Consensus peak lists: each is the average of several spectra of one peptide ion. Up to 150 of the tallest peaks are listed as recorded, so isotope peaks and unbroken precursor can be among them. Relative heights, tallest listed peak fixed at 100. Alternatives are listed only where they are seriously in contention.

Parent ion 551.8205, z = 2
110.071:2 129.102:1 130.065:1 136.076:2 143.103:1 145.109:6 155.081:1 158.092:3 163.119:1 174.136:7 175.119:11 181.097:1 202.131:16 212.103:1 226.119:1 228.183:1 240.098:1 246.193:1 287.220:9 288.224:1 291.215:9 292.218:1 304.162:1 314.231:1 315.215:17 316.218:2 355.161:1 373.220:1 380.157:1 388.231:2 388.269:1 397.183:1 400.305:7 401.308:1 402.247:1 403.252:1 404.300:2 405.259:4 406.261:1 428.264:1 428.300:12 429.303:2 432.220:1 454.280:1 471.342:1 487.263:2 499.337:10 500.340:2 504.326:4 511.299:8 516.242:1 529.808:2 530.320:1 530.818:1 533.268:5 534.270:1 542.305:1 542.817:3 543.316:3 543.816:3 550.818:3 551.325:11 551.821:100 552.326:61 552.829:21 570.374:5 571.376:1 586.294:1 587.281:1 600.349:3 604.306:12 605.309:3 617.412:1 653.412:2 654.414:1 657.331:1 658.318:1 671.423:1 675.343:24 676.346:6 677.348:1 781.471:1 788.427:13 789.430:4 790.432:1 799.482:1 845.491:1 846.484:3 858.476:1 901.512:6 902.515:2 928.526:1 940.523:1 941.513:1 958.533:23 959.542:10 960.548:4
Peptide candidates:
1. (+144.10)-GLLAATQER (confidence 0.99)
Mods: an iTRAQ 4-plex tag on the N-terminus | Elemental formula: C44[13C]3H83N14[15N]O15 | Share of listed intensity explained: 77% | Order not fixed by the main ion series: none
Fragment assignments:
145.11 tag ion
158.09 y(1)-NH3
174.14 a(1)
175.12 y(1)
202.13 b(1)
287.22 a(2)
288.22 a(2) 13C
304.16 y(2)
315.22 b(2)
316.22 b(2) 13C
400.31 a(3)
401.31 a(3) 13C
428.30 b(3)
429.30 b(3) 13C
432.22 y(3)
471.34 a(4)
499.34 b(4)
500.34 b(4) 13C
516.24 y(4)-NH3
533.27 y(4)
534.27 y(4) 13C
542.82 prec-H2O++
543.32 prec-H2O++ 13C
543.82 prec-H2O++ 13C2
551.82 prec++
552.33 prec++ 13C
552.83 prec++ 13C2
570.37 b(5)
571.38 b(5) 13C
586.29 y(5)-H2O
587.28 y(5)-NH3
604.31 y(5)
605.31 y(5) 13C
653.41 b(6)-H2O
654.41 b(6)-H2O 13C
657.33 y(6)-H2O
658.32 y(6)-NH3
671.42 b(6)
675.34 y(6)
676.35 y(6) 13C
677.35 y(6) 13C2
781.47 b(7)-H2O
788.43 y(7)
789.43 y(7) 13C
790.43 y(7) 13C2
799.48 b(7)
901.51 y(8)
902.52 y(8) 13C
928.53 b(8)

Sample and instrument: Sample from Plasmodium falciparum. Fragmentation | HCD.